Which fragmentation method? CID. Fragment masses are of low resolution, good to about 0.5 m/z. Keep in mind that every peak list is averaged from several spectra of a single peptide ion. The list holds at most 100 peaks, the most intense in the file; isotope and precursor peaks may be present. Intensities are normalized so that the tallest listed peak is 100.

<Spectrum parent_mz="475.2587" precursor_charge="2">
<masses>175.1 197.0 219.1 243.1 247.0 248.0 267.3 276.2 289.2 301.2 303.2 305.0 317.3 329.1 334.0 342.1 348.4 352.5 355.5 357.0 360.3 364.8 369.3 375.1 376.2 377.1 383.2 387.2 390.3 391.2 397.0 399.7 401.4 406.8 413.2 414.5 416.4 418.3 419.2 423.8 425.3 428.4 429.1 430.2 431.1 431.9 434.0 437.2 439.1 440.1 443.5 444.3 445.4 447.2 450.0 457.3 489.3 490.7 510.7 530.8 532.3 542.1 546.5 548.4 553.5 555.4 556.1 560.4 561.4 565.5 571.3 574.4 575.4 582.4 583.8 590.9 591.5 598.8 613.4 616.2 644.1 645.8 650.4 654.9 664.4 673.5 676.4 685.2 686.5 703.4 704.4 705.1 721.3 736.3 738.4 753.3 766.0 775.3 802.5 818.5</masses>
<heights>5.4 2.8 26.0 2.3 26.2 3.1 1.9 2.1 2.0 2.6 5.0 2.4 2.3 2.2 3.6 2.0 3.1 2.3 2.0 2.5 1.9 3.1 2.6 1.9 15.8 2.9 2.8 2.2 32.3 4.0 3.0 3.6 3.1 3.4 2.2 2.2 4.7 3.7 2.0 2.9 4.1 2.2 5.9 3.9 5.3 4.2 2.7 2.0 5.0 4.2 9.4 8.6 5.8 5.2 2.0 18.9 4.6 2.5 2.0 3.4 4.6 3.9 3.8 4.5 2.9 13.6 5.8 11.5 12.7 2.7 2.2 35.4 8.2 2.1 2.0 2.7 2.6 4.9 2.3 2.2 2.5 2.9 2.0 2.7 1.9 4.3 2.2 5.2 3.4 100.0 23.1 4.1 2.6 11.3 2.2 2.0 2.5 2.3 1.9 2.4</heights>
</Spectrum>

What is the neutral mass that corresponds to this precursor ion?
948.503 Da. Working: subtract the proton mass 1.00728 from the m/z, then multiply by 2.

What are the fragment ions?
175.1 y1
303.2 y2
390.3 y3
574.4 y5
703.4 y6
247.0 b2
376.2 b3
489.3 b4
560.4 b5
219.1 a2
377.1 b3+i
391.2 y3+i
575.4 y5+i
704.4 y6+i

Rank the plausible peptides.
  FVEIASQR, high